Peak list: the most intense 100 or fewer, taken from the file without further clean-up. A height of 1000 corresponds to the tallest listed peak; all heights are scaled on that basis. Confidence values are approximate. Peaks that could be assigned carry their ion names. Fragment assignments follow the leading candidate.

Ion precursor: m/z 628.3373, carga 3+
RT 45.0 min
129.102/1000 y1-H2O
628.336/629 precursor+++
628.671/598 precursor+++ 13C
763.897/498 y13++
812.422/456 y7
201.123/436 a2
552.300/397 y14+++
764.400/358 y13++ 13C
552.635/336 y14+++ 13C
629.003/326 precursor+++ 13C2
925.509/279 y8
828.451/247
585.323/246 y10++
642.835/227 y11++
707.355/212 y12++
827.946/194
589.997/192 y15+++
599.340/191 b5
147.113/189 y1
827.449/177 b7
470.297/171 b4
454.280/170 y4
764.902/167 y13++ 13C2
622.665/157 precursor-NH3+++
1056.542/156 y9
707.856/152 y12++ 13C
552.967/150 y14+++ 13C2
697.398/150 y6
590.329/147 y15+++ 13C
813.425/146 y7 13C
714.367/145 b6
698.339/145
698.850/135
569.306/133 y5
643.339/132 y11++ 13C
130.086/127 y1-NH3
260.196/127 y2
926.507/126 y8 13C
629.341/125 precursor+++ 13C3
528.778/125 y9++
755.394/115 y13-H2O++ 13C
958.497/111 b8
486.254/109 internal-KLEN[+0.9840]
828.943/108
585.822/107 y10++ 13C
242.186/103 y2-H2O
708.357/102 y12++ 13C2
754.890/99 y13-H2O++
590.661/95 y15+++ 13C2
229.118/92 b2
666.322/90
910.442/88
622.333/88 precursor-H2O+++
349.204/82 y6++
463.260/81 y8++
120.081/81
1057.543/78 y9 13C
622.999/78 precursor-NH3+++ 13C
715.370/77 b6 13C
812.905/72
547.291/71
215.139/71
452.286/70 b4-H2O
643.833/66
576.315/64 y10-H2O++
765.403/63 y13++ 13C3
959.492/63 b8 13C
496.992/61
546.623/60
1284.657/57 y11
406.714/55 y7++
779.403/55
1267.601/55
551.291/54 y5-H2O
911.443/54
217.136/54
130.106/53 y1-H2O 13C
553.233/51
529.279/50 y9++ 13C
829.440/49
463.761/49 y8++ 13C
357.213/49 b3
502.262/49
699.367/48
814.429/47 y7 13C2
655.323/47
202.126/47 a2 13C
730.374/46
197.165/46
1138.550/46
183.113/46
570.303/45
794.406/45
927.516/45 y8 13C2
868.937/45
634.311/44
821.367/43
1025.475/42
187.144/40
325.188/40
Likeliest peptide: DIKLEN[+0.9840]LMLDKDGHIK
Assignment confidence: 0.50
Next best: DLKLEN[+0.9840]LMLDKDGHIK (0.50)
I/L variants: identical fragment masses.
Neutral mass: 1881.990 Da

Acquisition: The sample originates from Homo sapiens. Protease: trypsin. Note that fragmentation was by HCD.